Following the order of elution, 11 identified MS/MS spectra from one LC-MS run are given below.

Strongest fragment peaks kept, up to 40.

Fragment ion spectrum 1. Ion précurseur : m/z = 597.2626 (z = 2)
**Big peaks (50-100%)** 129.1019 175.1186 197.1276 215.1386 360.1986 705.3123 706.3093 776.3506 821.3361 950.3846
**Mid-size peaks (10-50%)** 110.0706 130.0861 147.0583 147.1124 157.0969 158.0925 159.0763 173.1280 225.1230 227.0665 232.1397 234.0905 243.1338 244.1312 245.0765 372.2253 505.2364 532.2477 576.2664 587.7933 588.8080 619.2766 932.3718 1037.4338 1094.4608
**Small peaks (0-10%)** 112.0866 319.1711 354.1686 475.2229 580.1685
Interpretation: VGSC[+71.0371]AEAGEGSR
Assignment confidence: 0.90
Assigned peaks: 112.0866 -> imm. R-17, 129.1019 -> a_2, 157.0969 -> b_2, 158.0925 -> y_1-17, 175.1186 -> y_1, 244.1312 -> b_3, 319.1711 -> y_3, 505.2364 -> y_5, 576.2664 -> y_6, 705.3123 -> y_7, 776.3506 -> y_8, 932.3718 -> b_10, 950.3846 -> y_9, 1037.4338 -> y_10, 1094.4608 -> y_11

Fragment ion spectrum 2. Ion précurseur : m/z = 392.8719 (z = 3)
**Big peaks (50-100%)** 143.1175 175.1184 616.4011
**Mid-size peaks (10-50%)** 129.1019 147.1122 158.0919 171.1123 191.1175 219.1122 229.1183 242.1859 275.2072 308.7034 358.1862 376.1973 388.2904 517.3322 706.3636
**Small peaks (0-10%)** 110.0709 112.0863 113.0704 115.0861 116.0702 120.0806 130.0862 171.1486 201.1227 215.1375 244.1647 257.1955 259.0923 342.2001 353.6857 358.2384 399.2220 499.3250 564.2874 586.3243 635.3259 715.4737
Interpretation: VEEIAASKC[+71.0371]R
Assignment confidence: 0.90
Assigned peaks: 112.0863 -> imm. R-17, 158.0919 -> y_1-17, 175.1184 -> y_1, 201.1227 -> a_2, 229.1183 -> b_2, 353.6857 -> y_6(2+), 564.2874 -> y_4, 635.3259 -> y_5, 706.3636 -> y_6
Apparently also in the isolation window: AVVEIKK, charge 2, m/z 393.76; its peaks: 147.1122 -> y_1, 171.1123 -> b_2, 275.2072 -> y_2, 388.2904 -> y_3, 399.2220 -> b_4, 517.3322 -> y_4, 616.4011 -> y_5, 715.4737 -> y_6

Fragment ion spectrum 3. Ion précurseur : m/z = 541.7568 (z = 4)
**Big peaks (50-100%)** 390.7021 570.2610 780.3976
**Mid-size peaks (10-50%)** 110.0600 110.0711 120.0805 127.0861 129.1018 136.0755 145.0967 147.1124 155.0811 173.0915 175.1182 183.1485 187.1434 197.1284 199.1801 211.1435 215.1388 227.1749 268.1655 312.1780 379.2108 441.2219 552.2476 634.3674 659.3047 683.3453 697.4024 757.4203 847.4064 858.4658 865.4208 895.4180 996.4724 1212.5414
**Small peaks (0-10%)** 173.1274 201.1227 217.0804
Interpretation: ATLEC[+71.0371]HPLTMTDPIEEHR
Assignment confidence: 0.90
Assigned peaks: 110.0711 -> imm. H, 145.0967 -> a_2, 155.0811 -> b_2-18, 173.0915 -> b_2, 175.1182 -> y_1, 183.1485 -> int(PL-28), 187.1434 -> int(TL-28), 197.1284 -> int(TL-18), 211.1435 -> int(PL), 215.1388 -> int(TL), 217.0804 -> int(TD), 268.1655 -> b_3-18, 312.1780 -> y_2, 390.7021 -> y_6(2+), 441.2219 -> y_3, 552.2476 -> y_4-18, 570.2610 -> y_4, 659.3047 -> int(PLTMTD), 683.3453 -> y_5, 780.3976 -> y_6, 895.4180 -> y_7, 996.4724 -> y_8

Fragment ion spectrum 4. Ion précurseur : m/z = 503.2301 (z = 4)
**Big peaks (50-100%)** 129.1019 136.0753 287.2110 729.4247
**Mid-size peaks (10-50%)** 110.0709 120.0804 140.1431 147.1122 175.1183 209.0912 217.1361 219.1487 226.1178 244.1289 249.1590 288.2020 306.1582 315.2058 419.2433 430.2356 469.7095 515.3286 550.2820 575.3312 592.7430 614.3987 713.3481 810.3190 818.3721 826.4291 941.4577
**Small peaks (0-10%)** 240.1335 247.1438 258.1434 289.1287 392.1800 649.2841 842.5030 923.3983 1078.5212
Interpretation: MDKPANC[+71.0371]THDLYMIMR
Assignment confidence: 0.90
Assigned peaks: 110.0709 -> imm. H, 136.0753 -> imm. Y, 175.1183 -> y_1, 244.1289 -> int(DK), 289.1287 -> y_2-17, 306.1582 -> y_2, 392.1800 -> int(DLY), 419.2433 -> y_3, 550.2820 -> y_4, 592.7430 -> b_10(2+), 649.2841 -> b_11(2+), 713.3481 -> y_5, 818.3721 -> y_13(2+), 826.4291 -> y_6, 941.4577 -> y_7, 1078.5212 -> y_8

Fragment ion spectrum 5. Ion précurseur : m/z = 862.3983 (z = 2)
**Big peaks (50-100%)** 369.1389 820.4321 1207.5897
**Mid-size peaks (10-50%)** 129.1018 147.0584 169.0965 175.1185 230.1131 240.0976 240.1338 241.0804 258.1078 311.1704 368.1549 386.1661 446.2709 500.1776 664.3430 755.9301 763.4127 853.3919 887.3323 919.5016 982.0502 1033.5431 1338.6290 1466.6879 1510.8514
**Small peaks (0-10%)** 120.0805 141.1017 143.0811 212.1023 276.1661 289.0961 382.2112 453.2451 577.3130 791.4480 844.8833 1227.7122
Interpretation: QEQMC[+71.0371]NVGVSMGLTR
Assignment confidence: 0.90
Assigned peaks: 175.1185 -> y_1, 230.1131 -> a_2, 240.0976 -> b_2-18, 241.0804 -> b_2-17, 258.1078 -> b_2, 276.1661 -> y_2, 289.0961 -> int(C[+71.0371]N), 368.1549 -> b_3-18, 369.1389 -> b_3-17, 382.2112 -> y_7(2+), 386.1661 -> b_3, 446.2709 -> y_4, 500.1776 -> b_4-17, 577.3130 -> y_5, 664.3430 -> y_6, 763.4127 -> y_7, 820.4321 -> y_8, 853.3919 -> precursor-18(2+), 887.3323 -> b_7-17, 919.5016 -> y_9, 1033.5431 -> y_10, 1207.5897 -> y_11, 1338.6290 -> y_12, 1466.6879 -> y_13

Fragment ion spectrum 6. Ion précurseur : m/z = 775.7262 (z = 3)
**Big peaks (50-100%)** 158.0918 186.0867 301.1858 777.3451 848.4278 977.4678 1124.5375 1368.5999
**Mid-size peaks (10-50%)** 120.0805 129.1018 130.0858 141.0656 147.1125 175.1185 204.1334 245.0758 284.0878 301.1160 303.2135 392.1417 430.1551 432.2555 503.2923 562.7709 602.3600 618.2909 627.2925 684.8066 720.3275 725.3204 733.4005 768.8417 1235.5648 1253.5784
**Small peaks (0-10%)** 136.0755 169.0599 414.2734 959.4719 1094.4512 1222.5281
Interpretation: EEAM(+15.99)RWFQQKYDGIILPGK
Assignment confidence: 0.90
Modified residues: oxidation on M4
Precursor mass error: -2.4 ppm
Share of listed intensity explained: 18%
Cleavages seen: 5 of 18
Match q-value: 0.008
Order not fixed by the main ion series: E1-Q9, K10-I15
Assigned peaks: 120.0805 -> imm. F, 129.1018 -> y_1-18, 130.0858 -> y_1-17, 136.0755 -> imm. Y, 147.1125 -> y_1, 204.1334 -> y_2, 301.1858 -> y_3, 414.2734 -> y_4, 1222.5281 -> b_9

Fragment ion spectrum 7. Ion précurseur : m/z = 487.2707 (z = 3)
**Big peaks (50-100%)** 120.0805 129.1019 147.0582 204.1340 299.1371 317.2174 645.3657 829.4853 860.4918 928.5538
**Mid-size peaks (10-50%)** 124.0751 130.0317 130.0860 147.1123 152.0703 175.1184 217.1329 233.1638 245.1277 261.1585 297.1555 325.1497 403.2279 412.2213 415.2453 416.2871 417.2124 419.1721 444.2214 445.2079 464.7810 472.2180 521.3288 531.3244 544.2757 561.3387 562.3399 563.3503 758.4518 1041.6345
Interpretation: C[+71.0371]PFIVALNKIDR
Assignment confidence: 0.90
Assigned peaks: 120.0805 -> imm. F, 147.0582 -> a_1, 175.1184 -> y_1, 403.2279 -> y_3, 415.2453 -> y_7(2+), 419.1721 -> b_3, 464.7810 -> y_8(2+), 521.3288 -> y_9(2+), 531.3244 -> y_4, 645.3657 -> y_5, 758.4518 -> y_6, 829.4853 -> y_7, 928.5538 -> y_8, 1041.6345 -> y_9

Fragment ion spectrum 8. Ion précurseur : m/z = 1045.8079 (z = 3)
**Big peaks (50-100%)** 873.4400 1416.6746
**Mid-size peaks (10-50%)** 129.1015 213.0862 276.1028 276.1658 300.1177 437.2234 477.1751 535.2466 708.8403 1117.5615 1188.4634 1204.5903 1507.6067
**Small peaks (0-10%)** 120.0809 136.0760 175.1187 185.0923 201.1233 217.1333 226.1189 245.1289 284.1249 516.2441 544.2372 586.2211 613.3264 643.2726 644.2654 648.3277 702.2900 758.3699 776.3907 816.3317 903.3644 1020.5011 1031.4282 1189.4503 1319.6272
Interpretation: TC[+71.0371]NSPQNSTDSVSDIVPDSPFPGALGSDTR
Assignment confidence: 0.90
Assigned peaks: 120.0809 -> imm. F, 175.1187 -> y_1, 185.0923 -> int(SP), 213.0862 -> int(PD), 217.1333 -> int(PF-28), 226.1189 -> int(PQ), 245.1289 -> int(PF), 276.1028 -> b_2, 276.1658 -> y_2, 300.1177 -> int(PDS), 437.2234 -> y_9(2+), 477.1751 -> b_4, 535.2466 -> y_5, 544.2372 -> int(PDSPF), 648.3277 -> y_6, 702.2900 -> b_6, 708.8403 -> y_14(2+), 758.3699 -> y_15(2+), 776.3907 -> y_8, 816.3317 -> b_7, 873.4400 -> y_9, 903.3644 -> b_8, 1020.5011 -> y_10, 1117.5615 -> y_11, 1188.4634 -> b_11-18, 1189.4503 -> b_11-17, 1204.5903 -> y_12, 1319.6272 -> y_13, 1416.6746 -> y_14, 1507.6067 -> b_14

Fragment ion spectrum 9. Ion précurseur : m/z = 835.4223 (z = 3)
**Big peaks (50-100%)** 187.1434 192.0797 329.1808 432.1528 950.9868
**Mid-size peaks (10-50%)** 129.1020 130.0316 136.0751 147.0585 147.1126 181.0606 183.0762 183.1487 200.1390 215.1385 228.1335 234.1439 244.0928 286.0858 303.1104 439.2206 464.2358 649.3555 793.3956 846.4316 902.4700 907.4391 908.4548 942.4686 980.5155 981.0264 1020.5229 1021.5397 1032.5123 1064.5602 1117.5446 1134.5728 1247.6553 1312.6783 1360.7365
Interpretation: C[+71.0371]QEIGVSLNELLNLNSNKTESK
Assignment confidence: 0.90
Assigned peaks: 129.1020 -> y_1-18, 147.0585 -> a_1, 147.1126 -> y_1, 234.1439 -> y_2, 286.0858 -> b_2-17, 303.1104 -> b_2, 432.1528 -> b_3, 464.2358 -> y_4, 793.3956 -> y_7, 902.4700 -> y_16(2+), 907.4391 -> y_8, 980.5155 -> y_18(2+), 1020.5229 -> y_9, 1117.5446 -> y_10-17, 1134.5728 -> y_10, 1247.6553 -> y_11, 1360.7365 -> y_12

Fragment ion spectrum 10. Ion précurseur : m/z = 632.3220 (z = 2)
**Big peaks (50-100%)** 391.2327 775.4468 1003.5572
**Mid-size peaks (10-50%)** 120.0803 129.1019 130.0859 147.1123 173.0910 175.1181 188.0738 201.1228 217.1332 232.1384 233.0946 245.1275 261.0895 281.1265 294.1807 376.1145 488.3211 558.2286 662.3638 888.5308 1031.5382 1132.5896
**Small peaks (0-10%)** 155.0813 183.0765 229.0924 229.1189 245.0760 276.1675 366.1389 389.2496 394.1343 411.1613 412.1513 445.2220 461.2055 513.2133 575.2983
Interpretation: MEDILC[+71.0371]VLTR
Assignment confidence: 0.90
Assigned peaks: 175.1181 -> y_1, 201.1228 -> int(DI-28), 229.1189 -> int(DI), 233.0946 -> a_2, 245.0760 -> int(ED), 261.0895 -> b_2, 276.1675 -> y_2, 376.1145 -> b_3, 389.2496 -> y_3, 488.3211 -> y_4, 662.3638 -> y_5, 775.4468 -> y_6, 888.5308 -> y_7, 1003.5572 -> y_8, 1132.5896 -> y_9

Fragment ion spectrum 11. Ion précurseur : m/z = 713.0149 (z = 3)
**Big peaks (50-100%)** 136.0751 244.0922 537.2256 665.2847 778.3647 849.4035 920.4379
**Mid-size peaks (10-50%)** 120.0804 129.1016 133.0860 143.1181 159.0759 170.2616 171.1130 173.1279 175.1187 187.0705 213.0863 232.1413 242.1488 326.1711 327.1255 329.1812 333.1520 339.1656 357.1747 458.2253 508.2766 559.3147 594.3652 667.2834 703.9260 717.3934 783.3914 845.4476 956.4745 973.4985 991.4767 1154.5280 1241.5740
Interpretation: DAGLTPDLLSYAAALQC[+71.0371]MGR
Assignment confidence: 0.90
Assigned peaks: 136.0751 -> imm. Y, 143.1181 -> int(GL-28), 159.0759 -> a_2, 171.1130 -> int(GL), 175.1187 -> y_1, 187.0705 -> b_2, 213.0863 -> int(PD), 232.1413 -> y_2, 242.1488 -> int(LQ), 244.0922 -> b_3, 326.1711 -> int(PDL), 329.1812 -> a_4, 333.1520 -> y_5(2+), 339.1656 -> b_4-18, 357.1747 -> b_4, 458.2253 -> b_5, 537.2256 -> y_4, 665.2847 -> y_5, 778.3647 -> y_6, 783.3914 -> b_8, 849.4035 -> y_7, 920.4379 -> y_8, 991.4767 -> y_9, 1154.5280 -> y_10, 1241.5740 -> y_11

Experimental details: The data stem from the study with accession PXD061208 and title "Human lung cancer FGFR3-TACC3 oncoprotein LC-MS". This one is from Homo sapiens. Conditions of this sample: strain: A549; material: cell lysate immunoprecipitate; genotype: FGFR3 overexpression; extract: anti-FLAG immunoprecipitation. Protein digestion was performed with trypsin. Instrument and fragmentation method: Orbitrap Exploris 480, HCD.